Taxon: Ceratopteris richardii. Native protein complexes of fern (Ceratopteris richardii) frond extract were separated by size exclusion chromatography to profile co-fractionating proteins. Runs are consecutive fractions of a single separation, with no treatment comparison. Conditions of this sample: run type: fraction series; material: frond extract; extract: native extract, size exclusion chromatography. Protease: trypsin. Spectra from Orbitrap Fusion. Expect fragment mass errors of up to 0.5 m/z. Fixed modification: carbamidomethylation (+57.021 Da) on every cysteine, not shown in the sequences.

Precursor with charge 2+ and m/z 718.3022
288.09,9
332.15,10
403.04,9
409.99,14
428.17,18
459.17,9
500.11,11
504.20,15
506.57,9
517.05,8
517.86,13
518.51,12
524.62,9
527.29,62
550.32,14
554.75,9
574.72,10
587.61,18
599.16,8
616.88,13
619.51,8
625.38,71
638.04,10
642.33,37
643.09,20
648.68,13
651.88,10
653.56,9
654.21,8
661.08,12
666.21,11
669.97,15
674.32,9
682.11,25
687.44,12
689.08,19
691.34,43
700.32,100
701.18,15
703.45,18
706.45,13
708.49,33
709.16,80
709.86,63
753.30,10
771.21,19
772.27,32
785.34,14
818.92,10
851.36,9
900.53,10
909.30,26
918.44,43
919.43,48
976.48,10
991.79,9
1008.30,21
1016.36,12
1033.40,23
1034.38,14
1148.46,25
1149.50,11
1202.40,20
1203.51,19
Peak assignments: [(428.17, "y_4"), (527.29, "y_5"), (642.33, "y_6"), (771.21, "y_7"), (918.44, "y_8"), (1033.40, "y_9"), (1148.46, "y_10"), (574.72, "y_10²⁺"), (625.38, "y_11²⁺"), (288.09, "b_3"), (403.04, "b_4"), (909.30, "b_8"), (1008.30, "b_9"), (1202.40, "b_11"), (753.30, "y_7-H2O"), (1016.36, "y_9-NH3"), (500.11, "b_5-H2O"), (709.16, "precursor-H2O²⁺"), (1034.38, "y_9 13C"), (1149.50, "y_10 13C"), (1203.51, "b_11 13C")]
Matches:
  DATDDFEDVGHSK, probability 99%
Mods: none
Formula: C59H86N16O26
Calculated monoisotopic mass: 1434.5899 Da
Matched intensity: 42%
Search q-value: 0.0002
Neutral mass: 1434.590 Da
Stretches of unproven order: D1-A2, G10-H11, S12-K13